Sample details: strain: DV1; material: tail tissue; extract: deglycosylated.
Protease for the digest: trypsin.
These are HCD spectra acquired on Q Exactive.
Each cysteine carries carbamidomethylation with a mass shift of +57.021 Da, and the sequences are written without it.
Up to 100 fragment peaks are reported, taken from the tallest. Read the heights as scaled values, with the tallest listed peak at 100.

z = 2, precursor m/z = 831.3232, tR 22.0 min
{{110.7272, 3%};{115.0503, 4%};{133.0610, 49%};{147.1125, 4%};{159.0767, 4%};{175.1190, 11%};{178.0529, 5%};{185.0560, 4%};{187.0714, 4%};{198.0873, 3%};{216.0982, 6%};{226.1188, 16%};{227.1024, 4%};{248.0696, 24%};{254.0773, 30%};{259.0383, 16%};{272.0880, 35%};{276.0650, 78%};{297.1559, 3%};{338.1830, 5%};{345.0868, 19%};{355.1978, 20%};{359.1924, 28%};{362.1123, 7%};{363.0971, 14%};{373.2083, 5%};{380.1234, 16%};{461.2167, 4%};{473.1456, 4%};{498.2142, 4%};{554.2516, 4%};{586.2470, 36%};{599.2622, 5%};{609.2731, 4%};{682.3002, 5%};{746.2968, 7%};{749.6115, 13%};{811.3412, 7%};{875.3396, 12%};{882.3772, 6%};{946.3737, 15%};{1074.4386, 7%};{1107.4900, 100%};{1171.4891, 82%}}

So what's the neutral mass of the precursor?
Neutral mass: 1660.632 Da; formula: (m/z − 1.00728) × 2.

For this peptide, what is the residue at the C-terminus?
Residue: arginine (R).

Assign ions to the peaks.
175.1190 y1, 338.1830 y2, 498.2142 y3, 599.2622 y4, 746.2968 y5, 875.3396 y6, 946.3737 y7, 1074.4386 y8, 1171.4891 y9, 586.2470 y9 2+, 276.0650 b2, 363.0971 b3, 682.3002 y5-CH4SO, 811.3412 y6-CH4SO, 882.3772 y7-CH4SO, 1107.4900 y9-CH4SO, 554.2516 y9-CH4SO 2+, 345.0868 b3-H2O, 473.1456 b4-H2O, 248.0696 a2, 198.0873 int(SQ-H2O), 216.0982 int(SQ), 226.1188 int(QP), 297.1559 int(PQA)

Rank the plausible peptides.
DCSQPQAEM(+15.99)TCYR (prob. 0.99)